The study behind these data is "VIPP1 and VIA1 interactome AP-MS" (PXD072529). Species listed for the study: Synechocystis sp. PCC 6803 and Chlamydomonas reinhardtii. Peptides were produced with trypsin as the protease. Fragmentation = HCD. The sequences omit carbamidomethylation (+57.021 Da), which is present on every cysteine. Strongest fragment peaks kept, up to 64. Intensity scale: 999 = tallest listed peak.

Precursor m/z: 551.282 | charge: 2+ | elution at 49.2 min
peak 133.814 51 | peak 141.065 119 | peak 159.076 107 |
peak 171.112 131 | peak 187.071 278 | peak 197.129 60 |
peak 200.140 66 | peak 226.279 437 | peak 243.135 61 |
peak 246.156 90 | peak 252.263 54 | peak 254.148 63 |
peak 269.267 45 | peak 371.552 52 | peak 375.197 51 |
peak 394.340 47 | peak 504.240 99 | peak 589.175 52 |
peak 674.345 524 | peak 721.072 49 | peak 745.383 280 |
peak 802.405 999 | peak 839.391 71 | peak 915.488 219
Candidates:
#1 GELGAGLEEAR | 99%
Modifications: none
Molecular formula: C45H76N14O18
Theoretical neutral mass: 1100.5462 Da
Matched intensity: 71%
Bond coverage: 7 of 10
Protein match: Uncharacterized protein (CHLRE_18g749797v5, A0A2K3CNK3)
Neutral mass: 1100.549 Da
Residues the ladder does not order: G1-E2, G6-L7, A10-R11
Explained peaks: 246.156: y2, 375.197: y3, 504.240: y4, 674.345: y6, 745.383: y7, 802.405: y8, 915.488: y9, 187.071: b2, 159.076: a2, 171.112: internal LG, 243.135: internal EL